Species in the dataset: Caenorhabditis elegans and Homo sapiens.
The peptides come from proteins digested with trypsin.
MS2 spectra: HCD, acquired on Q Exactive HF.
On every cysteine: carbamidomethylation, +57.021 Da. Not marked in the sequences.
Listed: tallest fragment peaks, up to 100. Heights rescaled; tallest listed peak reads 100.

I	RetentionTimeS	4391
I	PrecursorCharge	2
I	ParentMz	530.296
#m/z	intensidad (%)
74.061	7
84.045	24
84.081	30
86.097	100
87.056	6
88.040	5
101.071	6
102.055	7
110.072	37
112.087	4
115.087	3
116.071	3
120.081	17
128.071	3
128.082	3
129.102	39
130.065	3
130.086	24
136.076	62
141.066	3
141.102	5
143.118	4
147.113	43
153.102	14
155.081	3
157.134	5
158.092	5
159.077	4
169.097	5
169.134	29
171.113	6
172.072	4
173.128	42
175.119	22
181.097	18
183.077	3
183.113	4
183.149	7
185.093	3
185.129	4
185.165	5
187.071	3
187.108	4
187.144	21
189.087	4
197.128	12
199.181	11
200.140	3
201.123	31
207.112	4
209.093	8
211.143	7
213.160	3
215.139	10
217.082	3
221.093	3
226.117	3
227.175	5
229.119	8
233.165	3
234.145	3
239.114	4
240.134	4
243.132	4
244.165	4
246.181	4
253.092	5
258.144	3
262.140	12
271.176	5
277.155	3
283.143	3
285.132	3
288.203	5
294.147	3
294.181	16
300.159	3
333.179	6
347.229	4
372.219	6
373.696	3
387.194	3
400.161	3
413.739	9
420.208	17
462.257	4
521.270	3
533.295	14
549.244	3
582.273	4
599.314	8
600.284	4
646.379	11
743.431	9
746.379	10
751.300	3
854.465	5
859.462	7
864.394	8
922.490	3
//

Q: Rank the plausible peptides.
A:
  SLIFHDSIK, near certain

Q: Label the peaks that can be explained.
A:
84.081  imm(K-NH3)
86.097  imm(L/I)
88.040  imm(D)
110.072  imm(H)
120.081  imm(F)
129.102  y_1-H2O
130.086  y_1-NH3
147.113  y_1
173.128  a_2
183.113  b_2-H2O
201.123  b_2
300.159  y_5++
347.229  y_3
373.696  y_6++
400.161  int FHD
462.257  y_4
599.314  y_5
746.379  y_6
859.462  y_7

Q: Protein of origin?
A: Gamma-glutamyltranspeptidase 1 (CELE_T03D8.6, B5BM47, Caenorhabditis elegans), residues 559 to 567.

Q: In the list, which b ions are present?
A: b2.

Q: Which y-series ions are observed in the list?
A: y1, y3, y4, y5, y6 and y7.